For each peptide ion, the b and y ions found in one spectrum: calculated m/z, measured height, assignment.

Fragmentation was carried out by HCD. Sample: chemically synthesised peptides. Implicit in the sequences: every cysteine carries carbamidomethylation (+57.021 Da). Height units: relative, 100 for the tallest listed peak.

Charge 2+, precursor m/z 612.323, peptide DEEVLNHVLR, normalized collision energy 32
175.119	20	y1+
245.077	74	b2+
288.203	14	y2+
319.690	6	y5++
374.119	85	b3+
376.232	11	y6++
387.271	15	y3+
425.767	15	y7++
473.188	21	b4+
490.288	16	y8++
524.330	28	y4+
554.809	7	y9++
586.272	4	b5+
638.373	64	y5+
751.457	100	y6+
837.374	6	b7+
850.526	40	y7+
936.442	4	b8+
979.568	34	y8+
1049.526	2	b9+

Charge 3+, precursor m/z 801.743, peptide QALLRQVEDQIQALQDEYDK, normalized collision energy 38
147.113	70	y1+
200.103	38	b2+
262.140	64	y2+
313.187	57	b3+
425.203	69	y3+
527.288	41	b9++
554.246	37	y4+
591.317	7	b10++
647.859	7	b11++
669.273	51	y5+
797.331	26	y6+
809.499	10	b7+
910.415	49	y7+
938.542	33	b8+
981.452	47	y8+
1053.569	100	b9+
1109.511	21	y9+
1181.627	58	b10+
1294.711	12	b11+

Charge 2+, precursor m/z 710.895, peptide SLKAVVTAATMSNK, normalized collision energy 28
147.113	10	y1+
201.123	10	b2+
261.156	14	y2+
329.218	22	b3+
348.188	22	y3+
400.255	80	b4+
479.228	11	y4+
499.324	65	b5+
580.276	18	y5+
598.392	32	b6+
610.837	91	y12++
651.313	23	y6+
667.379	4	y13++
699.440	8	b7+
722.350	30	y7+
770.477	3	b8+
823.398	74	y8+
841.514	5	b9+
922.466	100	y9+
1021.535	69	y10+
1092.572	87	y11+
1160.634	3	b12+
1220.667	10	y12+

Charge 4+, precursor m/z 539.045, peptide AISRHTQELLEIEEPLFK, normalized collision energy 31
147.113	6	y1+
185.128	2	b2+
252.663	11	y4++
294.181	22	y2+
397.717	7	b7++
407.265	6	y3+
428.262	1	b4+
438.247	2	y7++
462.238	80	b8++
504.318	48	y4+
518.780	100	b9++
565.320	3	b5+
575.322	38	b10++
633.361	16	y5+
639.844	64	b11++
666.368	3	b6+
696.386	4	b12++
744.403	9	y12++
760.907	2	b13++
762.403	31	y6+
794.427	3	b7+
875.487	8	y7+
923.469	7	b8+
1004.530	1	y8+
1036.553	6	b9+
1149.637	2	b10+
1278.680	2	b11+

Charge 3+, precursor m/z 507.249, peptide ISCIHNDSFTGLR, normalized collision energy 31
175.119	11	y1+
201.123	10	b2+
288.203	1	y2+
345.224	10	y3+
361.154	3	b3+
420.687	1	b7++
446.272	16	y4+
523.754	50	y9++
580.296	13	y10++
593.341	10	y5+
660.312	19	y11++
680.373	18	y6+
703.828	100	y12++
795.400	16	y7+
909.442	38	y8+
927.399	1	b8+
1046.501	26	y9+
1159.585	5	y10+

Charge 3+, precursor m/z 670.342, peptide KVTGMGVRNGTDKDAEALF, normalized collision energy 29
166.086	52	y1+
228.171	16	b2+
279.170	29	y2+
415.239	6	b8++
472.261	3	b9++
608.809	19	b12++
672.856	10	b13++
730.370	26	b14++
746.873	3	y14++
765.888	23	b15++
793.409	3	y7+
830.410	26	b16++
840.904	10	y16++
865.928	55	b17++
891.428	71	y17++
922.470	16	b18++
940.962	100	y18++

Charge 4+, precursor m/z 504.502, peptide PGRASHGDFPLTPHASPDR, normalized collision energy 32
155.081	1	b2+
175.119	31	y1+
303.659	26	b6++
311.183	2	b3+
332.170	19	b7++
341.667	35	y6++
364.193	7	y10+++
387.199	14	y3+
389.683	100	b8++
390.193	84	y7++
413.216	2	y11+++
440.717	15	y8++
463.217	80	b9++
469.252	8	b5+
474.231	40	y4+
490.913	7	b14+++
497.259	4	y9++
511.744	36	b10++
514.592	4	b15+++
516.251	2	y14+++
543.602	3	b16+++
545.268	88	y5+
545.786	39	y10++
568.286	29	b11++
606.311	6	b6+
614.296	4	b18+++
618.810	25	b12++
619.320	29	y11++
663.332	2	b7+
667.336	6	b13++
682.327	29	y6+
705.344	5	y13++
778.359	22	b8+
779.379	61	y7+
880.427	11	y8+
925.427	16	b9+
993.511	5	y9+

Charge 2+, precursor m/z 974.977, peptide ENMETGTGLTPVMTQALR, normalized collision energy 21
504.176	8	b4+
588.346	8	y5+
719.387	8	y6+
853.434	8	y16++
915.508	100	y8+
933.398	17	b9+
1034.446	25	b10+
1129.640	17	y10+
1186.661	33	y11+
1287.709	8	y12+
1344.730	25	y13+
1445.778	25	y14+